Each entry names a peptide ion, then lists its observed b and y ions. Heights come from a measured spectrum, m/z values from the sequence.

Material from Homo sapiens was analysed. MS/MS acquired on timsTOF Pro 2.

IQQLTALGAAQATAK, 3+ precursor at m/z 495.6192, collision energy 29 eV
242.150	150	b2+
319.198	161	y3+
370.208	251	b3+
390.235	269	y4+
483.293	60	b4+
518.293	389	y5+
584.340	78	b5+
589.330	515	y6+
622.354	120	y13++
655.377	174	b6+
660.367	275	y7+
717.389	999	y8+
825.483	155	b8+
830.473	257	y9+
901.510	60	y10+
1002.558	66	y11+

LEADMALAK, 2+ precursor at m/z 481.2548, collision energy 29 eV
243.134	544	b2+
331.234	67	y3+
402.271	183	y4+
429.198	272	b4+
533.312	300	y5+
631.276	133	b6+
648.339	117	y6+
719.376	999	y7+
848.418	289	y8+

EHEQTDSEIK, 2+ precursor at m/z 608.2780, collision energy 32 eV
260.197	324	y2+
267.109	999	b2+
396.151	234	b3+
476.271	198	y4+
524.210	396	b4+
591.298	387	y5+
625.258	234	b5+
692.346	513	y6+
740.285	387	b6+
820.405	90	y7+
827.317	99	b7+
949.447	477	y8+
956.359	189	b8+
1069.443	315	b9+

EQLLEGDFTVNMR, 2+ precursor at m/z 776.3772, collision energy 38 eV
258.108	620	b2+
371.193	757	b3+
420.202	999	y3+
484.277	363	b4+
519.271	166	y4+
613.319	409	b5+
620.318	651	y5+
670.341	363	b6+
767.387	182	y6+
785.368	515	b7+
882.414	151	y7+
939.435	893	y8+
1068.478	741	y9+
1181.562	394	y10+

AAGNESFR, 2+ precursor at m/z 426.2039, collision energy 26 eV
314.146	182	b4+
322.187	260	y2+
409.219	408	y3+
443.188	145	b5+
538.262	270	y4+
652.305	415	y5+
709.326	999	y6+
780.363	186	y7+

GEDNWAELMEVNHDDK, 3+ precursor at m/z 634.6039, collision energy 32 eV
262.140	335	y2+
302.098	84	b3+
364.172	182	y6++
377.167	405	y3+
416.141	77	b4+
428.693	265	y7++
494.214	335	y8++
514.226	175	y4+
550.756	349	y9++
602.221	140	b5+
615.277	300	y10++
628.269	280	y5+
650.796	740	y11++
727.337	999	y6+
743.835	300	y12++
800.857	189	y13++
856.380	412	y7+
858.370	286	y14++
987.420	70	y8+
1100.504	161	y9+
1229.547	272	y10+

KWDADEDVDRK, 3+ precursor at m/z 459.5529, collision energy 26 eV
303.214	606	y2+
315.182	737	b2+
418.241	999	y3+
430.208	688	b3+
474.225	410	y8++
501.246	835	b4+
517.309	655	y4+
531.739	410	y9++
615.773	950	b10++
616.273	704	b5+
624.778	491	y10++
632.336	934	y5+
761.379	180	y6+
860.342	180	b7+
876.406	573	y7+
1062.470	213	y9+

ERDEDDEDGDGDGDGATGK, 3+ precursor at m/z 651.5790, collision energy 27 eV
475.197	602	y11++
502.676	602	b8++
530.221	476	b4+
548.267	333	y6+
605.289	380	y7+
674.724	999	b12++
777.337	159	y9+
889.317	571	b7+